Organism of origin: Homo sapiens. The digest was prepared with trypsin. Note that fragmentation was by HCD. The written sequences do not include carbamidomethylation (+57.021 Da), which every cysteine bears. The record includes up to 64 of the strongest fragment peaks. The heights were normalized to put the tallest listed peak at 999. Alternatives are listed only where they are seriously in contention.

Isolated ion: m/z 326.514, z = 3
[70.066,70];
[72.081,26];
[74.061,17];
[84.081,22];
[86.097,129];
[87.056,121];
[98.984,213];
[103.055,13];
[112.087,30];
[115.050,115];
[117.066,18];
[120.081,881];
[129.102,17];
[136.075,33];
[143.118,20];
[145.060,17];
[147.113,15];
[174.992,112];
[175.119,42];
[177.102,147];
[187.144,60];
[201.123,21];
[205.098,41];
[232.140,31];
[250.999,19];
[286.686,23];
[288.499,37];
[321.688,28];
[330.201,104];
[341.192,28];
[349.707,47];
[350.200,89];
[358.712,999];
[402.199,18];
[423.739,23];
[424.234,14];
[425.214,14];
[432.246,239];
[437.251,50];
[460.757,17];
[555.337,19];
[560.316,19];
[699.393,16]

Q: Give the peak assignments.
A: 175.12 [y(1) +R]; 232.14 [y(2) +G]; 286.69 [y(5)²⁺ +GIR(me)]; 330.20 [y(6)²⁺ +S]; 358.71 [y(7)²⁺ +G]; 432.25 [y(8)²⁺ +F]; 288.50 [y(8)³⁺]; 460.76 [y(9)²⁺ +G]; 115.05 [b(2) +GG]; 555.34 [y(5)-NH3]; 321.69 [y(6)-NH3²⁺]; 699.39 [y(7)-NH3]; 349.71 [y(7)-H2O²⁺]; 350.20 [y(7)-NH3²⁺]; 87.06 [a(2)]; 117.07 [internal-GS-CO]; 145.06 [internal-GS]; 177.10 [internal-GF-CO]; 205.10 [internal-GF]; 86.10 [immonium L/I]; 112.09 [immonium R-NH3]; 120.08 [immonium F]

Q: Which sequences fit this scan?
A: GGFGSGIR(me)GR
P(correct): 99%
Lower-ranked matches: nothing close